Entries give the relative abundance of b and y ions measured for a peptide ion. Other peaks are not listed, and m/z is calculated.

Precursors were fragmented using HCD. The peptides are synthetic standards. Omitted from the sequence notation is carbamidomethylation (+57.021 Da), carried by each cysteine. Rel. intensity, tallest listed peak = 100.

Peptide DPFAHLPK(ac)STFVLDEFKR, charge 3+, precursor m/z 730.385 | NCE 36
175.119 : 42% (y1) | 213.087 : 13% (b2) | 303.214 : 3% (y2) |
360.155 : 11% (b3) | 404.222 : 11% (y6^2+) | 431.193 : 7% (b4) |
450.282 : 21% (y3) | 474.751 : 31% (b8^2+) | 518.267 : 2% (b9^2+) |
568.251 : 24% (b5) | 579.325 : 57% (y4) | 681.336 : 70% (b6) |
694.352 : 64% (y5) | 754.909 : 10% (y12^2+) | 778.388 : 7% (b7) |
807.436 : 100% (y6) | 811.451 : 3% (y13^2+) | 906.504 : 69% (y7) |
948.494 : 18% (b8) | 1035.526 : 3% (b9) | 1053.573 : 38% (y8) |
1136.573 : 9% (b10) | 1154.620 : 16% (y9) | 1241.652 : 21% (y10) |
1411.758 : 3% (y11) | 1508.811 : 14% (y12)

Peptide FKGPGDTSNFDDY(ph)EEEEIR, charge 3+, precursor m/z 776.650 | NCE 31
175.119 : 64% (y1) | 276.171 : 26% (b2) | 288.203 : 48% (y2) |
417.246 : 44% (y3) | 546.288 : 61% (y4) | 583.759 : 5% (b11^2+) |
602.293 : 22% (b6) | 639.232 : 8% (y9^2+) | 641.273 : 17% (b12^2+) |
675.331 : 100% (y5) | 703.341 : 8% (b7) | 790.373 : 6% (b8) |
804.373 : 82% (y6) | 904.416 : 54% (b9) | 1047.403 : 58% (y7) |
1051.484 : 17% (b10) | 1162.430 : 75% (y8) | 1166.511 : 16% (b11) |
1277.457 : 60% (y9) | 1281.538 : 8% (b12) | 1424.525 : 7% (y10)

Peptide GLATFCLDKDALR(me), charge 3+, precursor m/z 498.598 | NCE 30
171.113 : 40% (b2) | 189.135 : 17% (y1) | 242.150 : 5% (b3) |
373.256 : 15% (y3) | 488.283 : 13% (y4) | 502.763 : 37% (y8^2+) |
576.298 : 46% (y9^2+) | 616.378 : 20% (y5) | 626.821 : 37% (y10^2+) |
653.329 : 23% (b12^2+) | 662.340 : 100% (y11^2+) | 731.405 : 29% (y6) |
844.489 : 30% (y7) | 1004.519 : 22% (y8) | 1151.588 : 5% (y9)

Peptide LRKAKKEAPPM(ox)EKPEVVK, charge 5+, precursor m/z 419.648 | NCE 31
147.113 : 27% (y1) | 235.166 : 3% (b4^2+) | 246.181 : 14% (y2) |
270.192 : 6% (b2) | 285.524 : 1% (b7^3+) | 286.176 : 6% (y5^2+) |
299.213 : 5% (b5^2+) | 309.203 : 15% (b8^3+) | 341.554 : 100% (b9^3+) |
345.250 : 6% (y3) | 350.224 : 2% (y6^2+) | 358.195 : 3% (y9^3+) |
363.261 : 7% (b6^2+) | 373.905 : 18% (b10^3+) | 390.546 : 10% (y10^3+) |
398.287 : 6% (b3) | 414.745 : 3% (y7^2+) | 422.917 : 3% (b11^3+) |
427.782 : 7% (b7^2+) | 463.301 : 74% (b8^2+) | 469.325 : 4% (b4) |
474.292 : 2% (y4) | 488.263 : 18% (y8^2+) | 511.827 : 16% (b9^2+) |
536.789 : 39% (y9^2+) | 571.345 : 23% (y5) | 583.994 : 3% (b15^3+) |
585.315 : 6% (y10^2+) | 597.419 : 5% (b5) | 617.017 : 2% (b16^3+) |
699.440 : 3% (y6) | 828.483 : 5% (y7) | 975.518 : 2% (y8)

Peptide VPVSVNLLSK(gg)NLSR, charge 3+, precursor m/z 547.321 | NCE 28
175.119 : 10% (y1) | 197.128 : 30% (b2) | 262.151 : 16% (y2) |
296.197 : 5% (b3) | 366.212 : 8% (y5^2+) | 375.235 : 8% (y3) |
383.229 : 7% (b4) | 409.728 : 26% (y6^2+) | 466.270 : 13% (y7^2+) |
482.297 : 3% (b5) | 489.278 : 34% (y4) | 579.833 : 7% (y9^2+) |
596.340 : 23% (b6) | 629.367 : 11% (y10^2+) | 672.883 : 39% (y11^2+) |
709.424 : 33% (b7) | 722.418 : 38% (y12^2+) | 731.416 : 18% (y5) |
770.944 : 56% (y13^2+) | 818.448 : 100% (y6) | 822.508 : 8% (b8) |
931.532 : 30% (y7) | 1044.616 : 5% (y8) | 1158.659 : 5% (y9)

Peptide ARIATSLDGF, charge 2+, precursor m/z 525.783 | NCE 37
166.086 : 100% (y1) | 223.108 : 47% (y2) | 228.146 : 9% (b2) |
338.135 : 4% (y3) | 341.230 : 4% (b3) | 412.267 : 11% (b4) |
513.314 : 13% (b5) | 600.346 : 59% (b6) | 713.430 : 21% (b7) |
828.457 : 73% (b8) | 885.479 : 26% (b9)

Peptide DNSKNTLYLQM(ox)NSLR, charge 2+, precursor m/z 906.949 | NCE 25
175.119 : 12% (y1) | 317.109 : 12% (b3) | 559.247 : 25% (b5) |
636.313 : 25% (y5) | 660.295 : 25% (b6) | 748.898 : 38% (y12^2+) |
764.372 : 38% (y6) | 773.379 : 38% (b7) | 792.414 : 38% (y13^2+) |
849.436 : 75% (y14^2+) | 877.456 : 62% (y7) | 936.442 : 25% (b8) |
1040.519 : 100% (y8) | 1049.526 : 12% (b9) | 1153.603 : 38% (y9) |
1254.651 : 38% (y10) | 1368.694 : 62% (y11)

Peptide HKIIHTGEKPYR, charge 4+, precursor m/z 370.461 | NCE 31
175.119 : 28% (y1) | 218.121 : 45% (y3^2+) | 266.161 : 12% (b2) |
282.169 : 3% (y4^2+) | 315.198 : 17% (b5^2+) | 329.838 : 3% (y8^3+) |
338.182 : 47% (y2) | 365.722 : 4% (b6^2+) | 375.201 : 9% (y6^2+) |
379.245 : 8% (b3) | 394.232 : 7% (b7^2+) | 425.725 : 17% (y7^2+) |
435.235 : 100% (y3) | 458.754 : 7% (b8^2+) | 492.329 : 8% (b4) |
494.254 : 7% (y8^2+) | 522.801 : 2% (b9^2+) | 550.796 : 2% (y9^2+) |
563.330 : 9% (y4) | 607.338 : 2% (y10^2+) | 629.388 : 2% (b5) |
692.373 : 2% (y5) | 749.394 : 7% (y6) | 850.442 : 5% (y7)

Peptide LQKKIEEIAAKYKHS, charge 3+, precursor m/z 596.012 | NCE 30
106.050 : 11% (y1) | 242.150 : 47% (b2) | 243.109 : 53% (y2) |
367.203 : 11% (y6^2+) | 402.722 : 16% (y7^2+) | 435.258 : 5% (b7^2+) |
459.264 : 21% (y8^2+) | 491.800 : 11% (b8^2+) | 527.319 : 11% (b9^2+) |
534.267 : 16% (y4) | 562.837 : 11% (b10^2+) | 588.306 : 16% (y10^2+) |
626.885 : 5% (b11^2+) | 644.848 : 11% (y11^2+) | 662.362 : 21% (y5) |
708.417 : 5% (b12^2+) | 708.896 : 37% (y12^2+) | 733.399 : 21% (y6) |
772.464 : 37% (b13^2+) | 772.943 : 100% (y13^2+) | 804.436 : 21% (y7) |
869.509 : 11% (b7) | 1124.667 : 5% (b10)

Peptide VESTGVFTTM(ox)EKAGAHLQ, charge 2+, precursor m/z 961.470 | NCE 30
147.076 : 38% (y1) | 229.118 : 69% (b2) | 260.160 : 25% (y2) |
316.150 : 25% (b3) | 397.219 : 44% (y3) | 474.219 : 69% (b5) |
525.278 : 50% (y5) | 573.288 : 44% (b6) | 596.315 : 50% (y6) |
601.795 : 12% (y11^2+) | 675.330 : 56% (y12^2+) | 720.356 : 12% (b7) |
724.410 : 31% (y7) | 724.864 : 6% (y13^2+) | 753.375 : 38% (y14^2+) |
803.898 : 31% (y15^2+) | 831.893 : 31% (b16^2+) | 847.414 : 69% (y16^2+) |
853.453 : 38% (y8) | 888.435 : 31% (b17^2+) | 911.936 : 19% (y17^2+) |
1000.488 : 31% (y9) | 1101.536 : 50% (y10) | 1202.583 : 81% (y11) |
1349.652 : 100% (y12) | 1505.742 : 12% (y14) | 1525.720 : 12% (b15)

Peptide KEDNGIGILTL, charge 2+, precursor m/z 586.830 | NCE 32
132.102 : 25% (y1) | 233.150 : 98% (y2) | 258.145 : 2% (b2) |
329.164 : 1% (b6^2+) | 346.234 : 5% (y3) | 357.674 : 6% (b7^2+) |
373.172 : 4% (b3) | 414.217 : 4% (b8^2+) | 487.215 : 3% (b4) |
521.282 : 15% (b10^2+) | 544.236 : 6% (b5) | 657.320 : 19% (b6) |
714.342 : 58% (b7) | 827.426 : 100% (b8) | 940.510 : 54% (b9) |
1041.557 : 9% (b10)